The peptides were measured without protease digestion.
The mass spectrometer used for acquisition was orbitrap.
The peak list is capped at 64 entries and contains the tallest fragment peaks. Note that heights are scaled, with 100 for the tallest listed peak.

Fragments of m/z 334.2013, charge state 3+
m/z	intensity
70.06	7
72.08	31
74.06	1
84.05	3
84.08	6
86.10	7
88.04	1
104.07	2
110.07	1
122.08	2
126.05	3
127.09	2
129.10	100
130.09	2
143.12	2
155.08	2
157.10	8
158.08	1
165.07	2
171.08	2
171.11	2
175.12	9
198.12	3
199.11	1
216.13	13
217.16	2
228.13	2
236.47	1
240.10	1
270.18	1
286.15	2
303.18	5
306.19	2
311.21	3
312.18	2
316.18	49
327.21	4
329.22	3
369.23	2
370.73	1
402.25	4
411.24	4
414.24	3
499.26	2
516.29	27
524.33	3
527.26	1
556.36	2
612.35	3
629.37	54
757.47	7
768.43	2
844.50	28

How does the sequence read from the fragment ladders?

Since the precursor at m/z 334.2013 has charge 3+, its neutral mass is 999.582 Da.

From a start of water plus a proton (19.018), the y ions read from the C-terminal end:
y1 175.12: +156.10 = R
y2 303.18: +128.06 = Q
y3 402.25: +99.07 = V
y4 516.29: +114.04 = N
y5 629.37: +113.08 = L/I
y6 757.47: +128.10 = K
y7 844.50: +87.03 = S
End of the y ladder to MH+: 156.09 = a gap consistent with R, or G + V

Reading, N- to C-terminus: <gap 156.09>SKLNVQR (unresolved stretches are given as masses). Any L could be I.

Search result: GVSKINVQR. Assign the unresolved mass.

156.09 Da is GV, whose residues add up to 156.090.
The peptide's calculated mass is 999.583 Da.

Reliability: 0.99
Peak identities:
mz,ion
175.12,y1 +R
303.18,y2 +Q
402.25,y3 +V
516.29,y4 +N
629.37,y5 +I
757.47,y6 +K
844.50,y7 +S
157.10,b2 +GV
286.15,y2-NH3
499.26,y4-NH3
612.35,y5-NH3
370.73,y6-NH3++
414.24,y7-NH3++
129.10,a2
216.13,a3
228.13,int(IN)
311.21,int(SKI-H2O)
329.22,int(SKI)
72.08,immonium V
84.05,immonium Q-NH3
84.08,immonium K-NH3
86.10,immonium L/I